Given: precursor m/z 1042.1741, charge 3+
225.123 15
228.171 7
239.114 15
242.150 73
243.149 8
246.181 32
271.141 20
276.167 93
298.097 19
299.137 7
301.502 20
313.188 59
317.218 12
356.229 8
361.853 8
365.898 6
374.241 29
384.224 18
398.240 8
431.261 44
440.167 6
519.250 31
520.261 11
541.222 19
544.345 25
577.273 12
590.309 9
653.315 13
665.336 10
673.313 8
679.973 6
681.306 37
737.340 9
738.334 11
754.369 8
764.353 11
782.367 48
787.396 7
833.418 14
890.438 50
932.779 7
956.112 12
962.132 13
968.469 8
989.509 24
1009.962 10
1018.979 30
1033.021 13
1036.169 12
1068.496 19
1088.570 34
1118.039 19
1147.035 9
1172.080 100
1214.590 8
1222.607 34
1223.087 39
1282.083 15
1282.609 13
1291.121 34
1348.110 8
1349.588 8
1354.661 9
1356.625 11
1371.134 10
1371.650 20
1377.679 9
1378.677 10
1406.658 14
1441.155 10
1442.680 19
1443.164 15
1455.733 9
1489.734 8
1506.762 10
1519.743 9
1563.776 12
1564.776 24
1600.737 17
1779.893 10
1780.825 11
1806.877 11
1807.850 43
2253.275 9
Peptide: LQAAC[Carbamidomethyl]HTPYFRPYTNTDVVGC[Carbamidomethyl]ELGGAVK (prob. 0.99)
Mods: carbamidomethylation on C5 and carbamidomethylation on C21
Chemical formula: C137H210N38O42S2
Monoisotopic mass: 3123.4906 Da
Precursor mass error: +3.1 ppm
Share of listed intensity explained: 61%
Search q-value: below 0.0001
Residues the ladder does not order: L1-Q2, P8-F10, R11-P12, T14-D17, C21-E22, V27-K28
Assignments:
- b2-NH3, 225.12
- y2-H2O, 228.17
- internal HT, 239.11
- b2, 242.15
- y2, 246.18
- internal QAA, 271.14
- internal C[Carbamidomethyl]H, 298.10
- b3, 313.19
- y3, 317.22
- y4-H2O, 356.23
- y4, 374.24
- b4, 384.22
- y5, 431.26
- internal AAC[Carbamidomethyl]H, 440.17
- y6, 544.35
- a6, 653.32
- b6, 681.31
- a7, 754.37
- b7-H2O, 764.35
- b7, 782.37
- y8, 833.42
- y9, 890.44
- y18^2+, 968.47
- y10, 989.51
- b17-H2O^2+, 1009.96
- b17^2+, 1018.98
- y19-H2O^2+, 1033.02
- p-H2O^3+, 1036.17
- b18^2+, 1068.50
- y11, 1088.57
- b19^2+, 1118.04
- y21^2+, 1172.08
- y22^2+, 1222.61
- b22-H2O^2+, 1282.08
- y23-NH3^2+, 1282.61
- y23^2+, 1291.12
- y24^2+, 1371.13
- y25^2+, 1406.66
- b12, 1442.68
- y15, 1519.74

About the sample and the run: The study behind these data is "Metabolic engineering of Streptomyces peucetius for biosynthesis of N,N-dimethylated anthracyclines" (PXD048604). Organism: Streptomyces peucetius subsp. caesius. Digested with trypsin. These are HCD spectra acquired on Q Exactive HF.